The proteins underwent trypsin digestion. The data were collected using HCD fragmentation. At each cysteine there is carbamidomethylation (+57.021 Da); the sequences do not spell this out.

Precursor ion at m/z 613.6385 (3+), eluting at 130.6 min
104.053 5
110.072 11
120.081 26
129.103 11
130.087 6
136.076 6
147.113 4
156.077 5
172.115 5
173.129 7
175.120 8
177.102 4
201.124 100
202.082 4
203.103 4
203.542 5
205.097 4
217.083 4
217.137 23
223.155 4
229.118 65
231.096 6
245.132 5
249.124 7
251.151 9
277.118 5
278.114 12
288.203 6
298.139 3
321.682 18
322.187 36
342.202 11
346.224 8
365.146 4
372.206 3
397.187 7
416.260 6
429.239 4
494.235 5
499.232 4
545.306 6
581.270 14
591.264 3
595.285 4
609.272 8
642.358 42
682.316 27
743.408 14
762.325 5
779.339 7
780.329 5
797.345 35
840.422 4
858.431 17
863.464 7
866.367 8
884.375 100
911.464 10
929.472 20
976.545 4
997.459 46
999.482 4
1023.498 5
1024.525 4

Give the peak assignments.
| m/z | ion |
|---|---|
| 175.120 | y1 +R |
| 416.260 | y3 +IQ |
| 545.306 | y4 +E |
| 642.358 | y5 +P |
| 321.682 | y5^2+ |
| 743.408 | y6 +T |
| 372.206 | y6^2+ |
| 858.431 | y7 +D |
| 929.472 | y8 +A |
| 245.132 | b2 +ML |
| 609.272 | b5 +SNY |
| 797.345 | b7 +ST |
| 840.422 | y7-18 |
| 911.464 | y8-18 |
| 591.264 | b5-18 |
| 779.339 | b7-18 |
| 780.329 | b7-17 |
| 217.137 | a2 |
| 365.146 | SNY internal |
| 104.053 | imm. M |
| 136.076 | imm. Y |

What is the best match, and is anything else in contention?
MLSNYSTIADTPEIQR
P(correct): 98%